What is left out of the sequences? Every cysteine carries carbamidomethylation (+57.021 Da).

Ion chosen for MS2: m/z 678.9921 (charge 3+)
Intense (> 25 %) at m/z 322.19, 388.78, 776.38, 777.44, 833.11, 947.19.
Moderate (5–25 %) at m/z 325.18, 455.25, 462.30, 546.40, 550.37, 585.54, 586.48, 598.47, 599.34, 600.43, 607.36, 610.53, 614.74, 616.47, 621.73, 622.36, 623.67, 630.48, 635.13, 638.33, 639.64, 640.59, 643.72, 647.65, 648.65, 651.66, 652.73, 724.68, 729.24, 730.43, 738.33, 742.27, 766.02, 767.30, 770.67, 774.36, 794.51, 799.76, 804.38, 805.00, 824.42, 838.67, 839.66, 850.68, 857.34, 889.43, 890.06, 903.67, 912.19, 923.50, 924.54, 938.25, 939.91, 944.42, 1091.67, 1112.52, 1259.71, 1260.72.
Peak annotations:
| m/z | ion |
|---|---|
| 322.19 | y2+ +FR |
| 550.37 | y4+ +LD |
| 776.38 | y6+ +PE |
| 388.78 | y6++ |
| 923.50 | y7+ +F |
| 462.30 | y7++ |
| 1091.67 | y9+ +PA |
| 546.40 | y9++ |
| 610.53 | y10++ +K |
| 724.68 | y12++ +NN |
| 804.38 | y13++ +C |
| 833.11 | y14++ +G |
| 889.43 | y15++ +L |
| 947.19 | y16++ +S(+27.99) |
| 944.42 | b9+ |
| 1112.52 | b11+ +PA |
| 1259.71 | b12+ +F |
| 630.48 | b12++ |
| 857.34 | b16++ |
| 777.44 | y6+ iso1 |
| 924.54 | y7+ iso1 |
| 1260.72 | b12+ iso1 |
Proposed sequence: AAS(+27.99)LGCNNKPAFPELDFR
Chance of being right: 85%
Also possible: other (15%)
Elemental formula: C89H135N25O28S | Theoretical neutral mass: 2033.9629 Da | Mass error: -4.1 ppm | Explained intensity: 59% | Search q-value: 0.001 | From protein: Nucleotidyltransferase MB21D2 (Mb21d2, D3Z742) | Taxon: Mus musculus | Neutral mass: 2033.954 Da

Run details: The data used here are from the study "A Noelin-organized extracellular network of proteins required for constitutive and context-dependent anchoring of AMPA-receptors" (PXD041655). The study covers Mus musculus and Rattus norvegicus. Conditions of this sample: method: Orbitrap Elite, nanoLC-MS/MS, CID top-10, positive; genotype: wild type; treatment: affinity purification with anti-GluA1-4 antibody mix. Protease for the digest: trypsin. The fragments were produced by CID. Fragment tolerance: 0.5 m/z.